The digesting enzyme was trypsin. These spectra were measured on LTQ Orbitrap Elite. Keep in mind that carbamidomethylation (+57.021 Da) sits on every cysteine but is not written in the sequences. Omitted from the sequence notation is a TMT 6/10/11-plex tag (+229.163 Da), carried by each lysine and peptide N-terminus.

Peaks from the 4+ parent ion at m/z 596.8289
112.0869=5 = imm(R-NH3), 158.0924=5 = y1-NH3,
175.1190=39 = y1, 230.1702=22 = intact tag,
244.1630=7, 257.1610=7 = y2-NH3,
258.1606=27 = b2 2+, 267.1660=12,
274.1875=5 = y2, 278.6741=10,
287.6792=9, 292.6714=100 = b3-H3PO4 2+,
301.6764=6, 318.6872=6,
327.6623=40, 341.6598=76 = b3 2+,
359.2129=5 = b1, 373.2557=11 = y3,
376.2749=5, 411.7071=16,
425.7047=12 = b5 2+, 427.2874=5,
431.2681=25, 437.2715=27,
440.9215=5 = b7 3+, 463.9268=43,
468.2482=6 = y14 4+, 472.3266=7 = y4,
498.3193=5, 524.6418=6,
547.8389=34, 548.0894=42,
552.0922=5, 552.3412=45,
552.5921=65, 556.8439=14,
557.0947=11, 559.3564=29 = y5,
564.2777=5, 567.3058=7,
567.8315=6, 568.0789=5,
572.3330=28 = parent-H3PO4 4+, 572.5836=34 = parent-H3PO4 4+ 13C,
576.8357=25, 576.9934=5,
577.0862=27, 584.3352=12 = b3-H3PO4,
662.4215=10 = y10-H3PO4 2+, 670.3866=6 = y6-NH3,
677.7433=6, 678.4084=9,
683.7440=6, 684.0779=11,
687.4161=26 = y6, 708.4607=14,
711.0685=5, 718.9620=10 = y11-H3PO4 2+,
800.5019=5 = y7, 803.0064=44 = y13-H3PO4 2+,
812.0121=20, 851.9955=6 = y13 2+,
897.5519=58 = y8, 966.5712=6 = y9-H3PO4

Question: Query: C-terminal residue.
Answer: Arginine, symbol R.

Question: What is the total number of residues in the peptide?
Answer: 16 residues.

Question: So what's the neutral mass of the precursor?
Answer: Neutral mass: 2383.286 Da; formula: (m/z − 1.00728) × 4.

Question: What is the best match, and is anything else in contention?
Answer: ERS[Phospho]PALKS[Phospho]PLQSVVVR (99%)